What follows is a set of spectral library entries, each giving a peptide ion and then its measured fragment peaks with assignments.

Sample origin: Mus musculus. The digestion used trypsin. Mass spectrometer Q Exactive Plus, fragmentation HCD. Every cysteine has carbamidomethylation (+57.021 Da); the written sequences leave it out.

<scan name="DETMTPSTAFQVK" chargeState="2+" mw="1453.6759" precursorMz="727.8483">
<mz_array>101.07 104.05 110.07 120.08 127.09 129.10 130.09 136.08 143.12 147.11 155.08 157.10 159.09 166.06 171.11 175.12 181.06 185.09 186.12 199.07 201.12 205.10 213.09 217.08 221.10 228.13 231.10 233.10 239.11 242.15 245.08 246.18 249.10 251.15 260.20 267.11 276.13 286.14 300.12 306.12 310.10 316.13 328.11 334.14 339.16 346.12 356.23 357.18 357.22 374.24 383.15 426.19 429.16 435.18 439.24 442.28 453.19 459.15 480.76 504.25 511.32 512.33 521.31 535.78 536.28 546.28 560.20 578.21 581.25 592.34 614.29 632.30 660.35 680.31 693.39 703.37 731.37 733.34 774.39 780.43 826.39 856.48 859.46 873.46 877.48 910.41 934.49 939.46 978.52 984.50 1026.58 1040.51 1109.57 1110.53 1111.54 1187.61 1188.60 1194.52 1203.54 1210.60</mz_array>
<intensity_array>7 7 48 14 5 19 14 11 6 25 5 8 4 4 6 14 6 6 5 6 4 14 7 27 5 5 4 19 14 5 48 5 8 6 16 31 5 5 7 4 4 8 43 9 4 54 6 5 4 8 6 4 4 5 8 5 5 10 4 5 4 4 13 4 6 5 7 5 7 9 7 12 5 4 7 5 12 4 6 11 10 4 4 5 100 4 5 5 36 4 5 6 13 4 4 13 7 8 4 5</intensity_array>
<label>"Q immonium" "M immonium" "" "F immonium" "" "y1-H2O" "y1-NH3" "" "" "y1" "" "int(PS-CO)" "" "" "" "" "" "int(PS)" "" "" "" "int(TM-CO)" "int(ET-H2O)" "a2" "" "int(QV)" "int(ET)" "int(TM)" "" "" "b2" "y2" "" "" "" "" "int(FQ)" "int(TPS)" "" "" "" "int(TMT-H2O)" "b3-H2O" "int(TMT)" "" "b3" "y3-H2O" "int(PSTA)" "y3-NH3" "y3" "" "" "" "" "y8^2+" "" "" "b4-H2O" "y9-H2O^2+" "int(PSTAF)" "" "" "y4" "" "" "y10-H2O^2+" "b5-H2O" "b5" "" "y5" "" "int(PSTAFQ)" "" "" "y6" "" "" "" "" "y7" "" "" "y8-H2O" "" "y8" "" "" "" "y9" "" "" "" "y10" "" "" "" "" "" "" "y11"</label>
</scan>
Conf.: 0.99